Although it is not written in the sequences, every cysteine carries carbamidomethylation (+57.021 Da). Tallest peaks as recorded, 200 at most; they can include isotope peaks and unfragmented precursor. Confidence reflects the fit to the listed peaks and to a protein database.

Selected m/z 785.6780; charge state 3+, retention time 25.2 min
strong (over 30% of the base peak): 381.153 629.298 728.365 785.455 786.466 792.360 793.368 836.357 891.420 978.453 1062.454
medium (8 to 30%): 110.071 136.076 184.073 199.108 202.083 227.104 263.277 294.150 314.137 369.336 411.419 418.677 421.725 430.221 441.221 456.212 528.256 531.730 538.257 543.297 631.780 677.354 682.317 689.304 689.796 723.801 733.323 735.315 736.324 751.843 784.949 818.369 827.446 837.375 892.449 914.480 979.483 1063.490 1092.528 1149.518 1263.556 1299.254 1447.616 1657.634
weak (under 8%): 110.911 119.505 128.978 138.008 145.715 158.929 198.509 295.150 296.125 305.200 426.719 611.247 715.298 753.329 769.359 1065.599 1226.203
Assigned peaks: [(294.150, "y2"), (441.221, "y3"), (528.256, "y4"), (629.298, "y5"), (792.360, "y6"), (891.420, "y7"), (978.453, "y8"), (1092.528, "y9"), (381.153, "b3"), (735.315, "b6"), (836.357, "b7"), (418.677, "b7^2"), (1062.454, "b9"), (531.730, "b9^2"), (728.365, "y6-CH4SO"), (751.843, "y13-NH3^2"), (723.801, "b13-H2O^2"), (184.073, "int(SN-H2O)"), (199.108, "int(TP)"), (202.083, "int(SN)"), (227.104, "int(PE)"), (296.125, "int(PES-H2O)"), (314.137, "int(PES)"), (456.212, "int(PQET)"), (110.071, "immonium H"), (136.076, "immonium Y"), (295.150, "y2 iso1"), (736.324, "b6 iso1"), (793.368, "y6 iso1")]
Proposed peptide: NEHPQETPESNNSVYTSFM[Oxidation]K
Confidence: 99%
Error: +0.0 ppm | Organism: Homo sapiens | Residues the ladder does not order: N1-H3, P4-E6, P8-E9, S10-N11, M19-K20

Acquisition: Sampled organism(s): Homo sapiens. Peptide fragmentation: HCD.